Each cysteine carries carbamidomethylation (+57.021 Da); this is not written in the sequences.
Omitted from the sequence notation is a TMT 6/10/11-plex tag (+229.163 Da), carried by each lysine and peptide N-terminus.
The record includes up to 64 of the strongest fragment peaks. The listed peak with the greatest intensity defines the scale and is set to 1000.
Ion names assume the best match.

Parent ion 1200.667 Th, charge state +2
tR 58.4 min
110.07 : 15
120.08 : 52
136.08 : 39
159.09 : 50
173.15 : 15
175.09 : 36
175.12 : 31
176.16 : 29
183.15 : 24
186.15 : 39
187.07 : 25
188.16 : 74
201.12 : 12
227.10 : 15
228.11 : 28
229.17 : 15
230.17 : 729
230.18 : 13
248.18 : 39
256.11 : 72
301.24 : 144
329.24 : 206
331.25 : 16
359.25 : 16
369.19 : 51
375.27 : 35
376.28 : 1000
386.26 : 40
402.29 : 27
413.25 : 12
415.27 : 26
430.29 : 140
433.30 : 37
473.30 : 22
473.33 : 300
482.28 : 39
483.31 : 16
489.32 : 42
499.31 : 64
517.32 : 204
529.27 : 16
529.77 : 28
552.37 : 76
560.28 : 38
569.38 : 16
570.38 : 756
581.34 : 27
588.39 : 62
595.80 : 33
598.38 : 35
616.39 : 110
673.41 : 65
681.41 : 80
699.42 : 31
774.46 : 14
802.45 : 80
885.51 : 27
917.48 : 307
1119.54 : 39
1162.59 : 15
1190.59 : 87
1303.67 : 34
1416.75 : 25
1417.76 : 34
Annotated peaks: 159.09 W immonium, 187.07 int GE, 227.10 int EP, 230.17 cleaved tag, 301.24 a1+, 329.24 b1+, 359.25 y1-NH3+, 376.28 y1+, 402.29 a2+, 430.29 b2+, 473.33 y2+, 489.32 a3+, 499.31 b3-H2O+, 517.32 b3+, 552.37 y3-H2O+, 570.38 y3+, 588.39 a4+, 598.38 b4-H2O+, 616.39 b4+, 673.41 b5+, 681.41 y4-H2O+, 699.42 y4+, 774.46 a6+, 802.45 b6+, 885.51 y5+, 917.48 b7+, 1119.54 b8+, 1162.59 a9+, 1190.59 b9+, 1303.67 b10+, 1416.75 b11+, 1417.76 b11+ M+1
Candidate: VTSVGEDW[Oxidation]AILVWEPPK (prob. 90%)
Theoretical neutral mass: 2399.3142 Da

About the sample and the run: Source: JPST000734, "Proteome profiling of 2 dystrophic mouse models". This sample is of Mus musculus origin. Conditions of this sample: strain: C57BL/6 background; material: tibialis anterior muscle; health: mixed: healthy and Duchenne muscular dystrophy models; multiplexed genotypes: wild type, mdx, mdx52 (3 mice each); fraction: IEF fraction 26. The digesting enzyme was trypsin. Spectra were recorded on Q Exactive using HCD fragmentation.